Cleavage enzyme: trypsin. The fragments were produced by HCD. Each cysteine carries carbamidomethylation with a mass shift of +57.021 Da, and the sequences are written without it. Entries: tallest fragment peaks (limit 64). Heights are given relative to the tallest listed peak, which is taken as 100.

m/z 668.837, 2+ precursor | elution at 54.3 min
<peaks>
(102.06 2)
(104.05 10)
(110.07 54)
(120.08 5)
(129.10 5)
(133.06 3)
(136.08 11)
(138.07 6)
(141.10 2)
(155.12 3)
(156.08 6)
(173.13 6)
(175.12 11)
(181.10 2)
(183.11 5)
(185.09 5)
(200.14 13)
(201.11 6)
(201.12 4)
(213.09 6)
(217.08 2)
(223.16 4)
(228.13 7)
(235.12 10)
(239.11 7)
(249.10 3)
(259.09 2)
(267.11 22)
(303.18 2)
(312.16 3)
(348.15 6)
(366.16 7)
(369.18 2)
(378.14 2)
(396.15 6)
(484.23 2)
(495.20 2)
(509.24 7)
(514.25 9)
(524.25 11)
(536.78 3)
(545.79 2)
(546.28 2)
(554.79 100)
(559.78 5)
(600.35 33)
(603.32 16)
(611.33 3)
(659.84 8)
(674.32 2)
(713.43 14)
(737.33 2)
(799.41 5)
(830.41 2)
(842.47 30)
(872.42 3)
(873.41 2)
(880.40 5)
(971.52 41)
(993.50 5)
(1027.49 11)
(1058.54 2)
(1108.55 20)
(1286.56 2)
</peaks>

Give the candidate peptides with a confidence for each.
MPHEELPSLQR (prob. 0.99)

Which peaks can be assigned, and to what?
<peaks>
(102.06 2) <E immonium>
(104.05 10) <M immonium>
(110.07 54) <H immonium>
(120.08 5) <?>
(129.10 5) <?>
(133.06 3) <?>
(136.08 11) <?>
(138.07 6) <?>
(141.10 2) <?>
(155.12 3) <?>
(156.08 6) <?>
(173.13 6) <int. SL-CO>
(175.12 11) <y1>
(181.10 2) <?>
(183.11 5) <int. SL-H2O>
(185.09 5) <int. PS>
(200.14 13) <?>
(201.11 6) <a2>
(201.12 4) <int. SL>
(213.09 6) <?>
(217.08 2) <?>
(223.16 4) <?>
(228.13 7) <?>
(235.12 10) <int. PH>
(239.11 7) <int. HE-CO>
(249.10 3) <int. HE-H2O>
(259.09 2) <int. EE>
(267.11 22) <int. HE>
(303.18 2) <y2>
(312.16 3) <?>
(348.15 6) <b3-H2O>
(366.16 7) <b3>
(369.18 2) <?>
(378.14 2) <int. HEE-H2O>
(396.15 6) <int. HEE>
(484.23 2) <?>
(495.20 2) <b4>
(509.24 7) <int. HEEL>
(514.25 9) <?>
(524.25 11) <?>
(536.78 3) <?>
(545.79 2) <y9-H2O^2+>
(546.28 2) <y9-NH3^2+>
(554.79 100) <y9^2+>
(559.78 5) <?>
(600.35 33) <y5>
(603.32 16) <y10^2+>
(611.33 3) <?>
(659.84 8) <prec-H2O^2+>
(674.32 2) <?>
(713.43 14) <y6>
(737.33 2) <b6>
(799.41 5) <?>
(830.41 2) <?>
(842.47 30) <y7>
(872.42 3) <?>
(873.41 2) <?>
(880.40 5) <?>
(971.52 41) <y8>
(993.50 5) <?>
(1027.49 11) <?>
(1058.54 2) <?>
(1108.55 20) <?>
(1286.56 2) <?>
</peaks>

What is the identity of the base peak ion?
Ion y9^2+ is the peak at m/z 554.79: the last 9 residues (HEELPSLQR), charge 2+.